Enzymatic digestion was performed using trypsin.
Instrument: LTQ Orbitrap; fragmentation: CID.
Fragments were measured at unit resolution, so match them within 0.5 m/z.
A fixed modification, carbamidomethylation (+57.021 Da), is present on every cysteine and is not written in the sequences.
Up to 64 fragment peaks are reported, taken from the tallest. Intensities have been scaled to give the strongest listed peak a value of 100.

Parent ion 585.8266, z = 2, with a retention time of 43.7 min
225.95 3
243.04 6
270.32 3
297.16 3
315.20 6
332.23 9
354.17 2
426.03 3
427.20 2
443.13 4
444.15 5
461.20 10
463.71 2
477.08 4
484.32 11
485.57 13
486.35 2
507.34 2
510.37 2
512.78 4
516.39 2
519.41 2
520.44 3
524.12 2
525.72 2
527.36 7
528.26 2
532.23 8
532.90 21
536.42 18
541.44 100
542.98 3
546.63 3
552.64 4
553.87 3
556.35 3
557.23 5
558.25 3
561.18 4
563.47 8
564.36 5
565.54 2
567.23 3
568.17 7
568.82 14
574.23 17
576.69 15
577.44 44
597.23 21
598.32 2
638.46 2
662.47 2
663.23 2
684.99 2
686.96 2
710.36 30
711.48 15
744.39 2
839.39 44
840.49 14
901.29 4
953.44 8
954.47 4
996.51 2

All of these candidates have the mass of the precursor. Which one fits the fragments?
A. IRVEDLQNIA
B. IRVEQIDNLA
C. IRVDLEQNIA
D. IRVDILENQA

IRVDILENQA, option D. The matched b and y ions number 5 for A, 4 for B, 7 for C and 13 for D.

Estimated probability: 0.99
Interpreted peaks: 270.32 is b2; 332.23 is y3; 443.13 is y4-H2O; 444.15 is y4-NH3; 461.20 is y4; 484.32 is b4; 541.44 is b9++; 556.35 is y5-H2O; 557.23 is y5-NH3; 574.23 is y5; 576.69 is prec-H2O++; 597.23 is b5; 598.32 is b5 M+1; 710.36 is b6; 711.48 is b6 M+1; 839.39 is b7; 840.49 is b7 M+1; 901.29 is y8; 953.44 is b8; 954.47 is b8 M+1